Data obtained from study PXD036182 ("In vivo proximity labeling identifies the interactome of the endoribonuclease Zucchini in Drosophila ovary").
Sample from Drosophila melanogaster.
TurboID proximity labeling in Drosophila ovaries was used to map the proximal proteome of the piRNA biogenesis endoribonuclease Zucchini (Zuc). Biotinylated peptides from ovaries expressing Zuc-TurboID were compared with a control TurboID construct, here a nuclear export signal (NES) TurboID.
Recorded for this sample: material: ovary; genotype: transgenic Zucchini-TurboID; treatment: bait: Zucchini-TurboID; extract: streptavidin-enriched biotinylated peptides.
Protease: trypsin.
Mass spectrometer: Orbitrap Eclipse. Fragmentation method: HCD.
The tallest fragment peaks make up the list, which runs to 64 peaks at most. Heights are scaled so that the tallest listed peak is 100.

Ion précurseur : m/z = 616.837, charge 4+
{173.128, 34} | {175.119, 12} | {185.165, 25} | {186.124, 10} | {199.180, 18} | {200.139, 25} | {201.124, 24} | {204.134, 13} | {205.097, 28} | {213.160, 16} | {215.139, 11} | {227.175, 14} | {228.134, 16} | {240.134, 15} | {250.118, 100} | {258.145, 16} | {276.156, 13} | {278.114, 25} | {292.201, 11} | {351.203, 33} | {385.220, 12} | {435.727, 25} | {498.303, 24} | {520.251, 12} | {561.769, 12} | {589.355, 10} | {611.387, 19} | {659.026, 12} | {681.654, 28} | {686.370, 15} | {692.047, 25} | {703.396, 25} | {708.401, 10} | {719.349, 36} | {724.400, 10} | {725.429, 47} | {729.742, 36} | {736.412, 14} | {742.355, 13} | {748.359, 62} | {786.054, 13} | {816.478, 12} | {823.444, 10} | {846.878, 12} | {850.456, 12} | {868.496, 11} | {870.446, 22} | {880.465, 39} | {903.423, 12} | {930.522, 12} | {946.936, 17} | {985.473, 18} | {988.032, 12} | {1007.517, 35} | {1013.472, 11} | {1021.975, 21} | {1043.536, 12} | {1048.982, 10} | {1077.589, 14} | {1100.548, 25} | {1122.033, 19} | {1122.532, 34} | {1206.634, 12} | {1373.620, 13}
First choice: [Carbamidomethyl]-GYIVGERGQKIEFNLNTLVEK
Posterior probability: 0.65
Observed mass: 2463.319 Da
Annotated peaks: a2+ 250.118 | y2-H2O+ 258.145 | y2+ 276.156 | b2+ 278.114 | y5+ 589.355 | y17+++ 659.026 | y6-NH3+ 686.370 | y18+++ 692.047 | y6+ 703.396 | y12++ 724.400 | y19+++ 729.742 | y7+ 816.478 | y8+ 930.522 | y17++ 988.032 | y9+ 1077.589 | y10+ 1206.634